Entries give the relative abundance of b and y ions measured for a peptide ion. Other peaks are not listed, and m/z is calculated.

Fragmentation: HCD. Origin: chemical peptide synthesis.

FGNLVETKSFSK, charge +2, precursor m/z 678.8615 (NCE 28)
147.113 33 y_1
205.097 6 b_2
234.145 16 y_2
319.140 71 b_3
432.224 32 b_4
468.245 18 y_4
531.293 9 b_5
576.817 18 y_10++
596.340 5 y_5
605.327 24 y_11++
660.335 16 b_6
697.388 26 y_6
826.430 94 y_7
925.499 100 y_8
1038.583 23 y_9
1209.647 14 y_11
1210.610 5 b_11

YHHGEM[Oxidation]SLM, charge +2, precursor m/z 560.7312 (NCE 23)
150.058 16 y_1
263.142 8 y_2
301.130 8 b_2
350.174 2 y_3
386.148 3 b_6++
429.664 32 b_7++
438.188 6 b_3
479.199 3 y_8++
486.206 100 b_8++
495.210 3 b_4
497.210 5 y_4
624.253 9 b_5
683.274 3 y_6
771.288 7 b_6
820.333 8 y_7
858.320 11 b_7
957.392 1 y_8
971.404 16 b_8

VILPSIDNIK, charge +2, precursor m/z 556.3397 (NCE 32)
147.113 3 y_1
213.160 81 b_2
260.197 1 y_2
326.244 7 b_3
374.240 7 y_3
393.721 56 y_7++
450.263 11 y_8++
489.267 8 y_4
602.351 5 y_5
689.383 19 y_6
786.436 100 y_7
899.520 32 y_8
1012.604 2 y_9

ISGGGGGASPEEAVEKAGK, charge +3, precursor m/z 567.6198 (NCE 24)
147.113 3 y_1
201.123 32 b_2
204.134 1 y_2
258.145 2 b_3
275.171 2 y_3
315.166 2 b_4
403.266 2 y_4
529.280 6 y_10++
532.309 2 y_5
557.268 1 b_8
572.796 4 y_11++
608.314 2 y_12++
631.377 4 y_6
636.825 5 y_13++
665.336 11 y_14++
693.847 11 y_15++
702.414 3 y_7
722.357 13 y_16++
750.868 100 y_17++
794.384 96 y_18++
1057.552 6 y_10
1144.584 2 y_11

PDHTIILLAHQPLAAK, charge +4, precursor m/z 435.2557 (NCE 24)
147.113 13 y_1
218.150 7 y_2
226.100 5 b_4++
250.166 7 y_5++
282.642 17 b_5++
289.187 9 y_3
339.184 10 b_6++
350.146 11 b_3
354.554 4 y_10+++
382.724 25 y_7++
392.248 4 y_11+++
395.727 7 b_7++
413.900 10 b_11+++
418.243 37 y_8++
451.194 29 b_4
474.785 65 y_9++
499.324 47 y_5
531.327 100 y_10++
547.654 5 y_15+++
556.317 5 b_10++
564.278 33 b_5
587.869 67 y_11++
620.346 7 b_11++
627.382 10 y_6
644.411 5 y_12++
677.362 17 b_6
725.414 5 b_13++
764.441 9 y_7
790.446 5 b_7
835.478 11 y_8
948.562 4 y_9

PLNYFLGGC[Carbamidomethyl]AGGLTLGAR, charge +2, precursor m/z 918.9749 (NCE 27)
175.119 8 y_1
211.144 19 b_2
303.178 13 y_3
325.187 46 b_3
416.262 5 y_4
488.250 23 b_4
488.256 23 y_10++
517.309 9 y_5
601.819 4 y_13++
635.319 24 b_5
675.353 5 y_14++
687.415 6 y_7
744.436 13 y_8
748.403 18 b_6
805.424 4 b_7
813.906 4 y_16++
815.473 14 y_9
975.504 12 y_10
1032.526 26 y_11
1089.547 100 y_12
1202.631 50 y_13
1349.699 37 y_14
1512.763 17 y_15
1626.806 8 y_16

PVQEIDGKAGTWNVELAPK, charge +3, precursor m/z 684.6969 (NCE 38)
147.113 28 y_1
197.128 32 b_2
244.166 100 y_2
315.203 22 y_3
325.187 23 b_3
428.287 10 y_4
454.230 16 b_4
557.329 6 y_5
567.314 4 b_5
641.825 3 b_12++
656.398 6 y_6
682.341 6 b_6
685.875 3 y_13++
739.362 3 b_7
770.441 9 y_7
928.481 3 y_17++
956.520 6 y_8
1114.589 7 y_10
1185.626 10 y_11

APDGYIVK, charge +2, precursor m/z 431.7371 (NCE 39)
147.113 100 y_1
169.097 19 b_2
246.181 91 y_2
284.124 3 b_3
341.146 4 b_4
359.265 29 y_3
396.219 24 y_7++
504.209 4 b_5
522.329 5 y_4
579.350 38 y_5
694.377 74 y_6
791.430 6 y_7

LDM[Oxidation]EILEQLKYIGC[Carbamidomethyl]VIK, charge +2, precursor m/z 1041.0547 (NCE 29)
147.113 28 y_1
359.265 14 y_3
376.154 22 b_3
505.196 71 b_4
519.296 16 y_4
576.317 79 y_5
618.280 51 b_5
689.401 37 y_6
696.858 14 b_11++
731.364 31 b_6
732.418 21 y_12++
788.960 33 y_13++
852.465 81 y_7
853.482 33 y_14++
860.407 15 b_7
861.926 12 b_14++
911.460 15 b_15++
926.999 82 y_15++
968.002 11 b_16++
980.560 64 y_8
984.513 23 y_16++
988.466 30 b_8
1093.644 60 y_9
1101.550 31 b_9
1221.702 59 y_10
1229.645 11 b_10
1350.745 100 y_11
1392.708 33 b_11
1463.829 92 y_12
1505.792 23 b_12
1576.913 13 y_13
1722.844 11 b_14
1821.912 12 b_15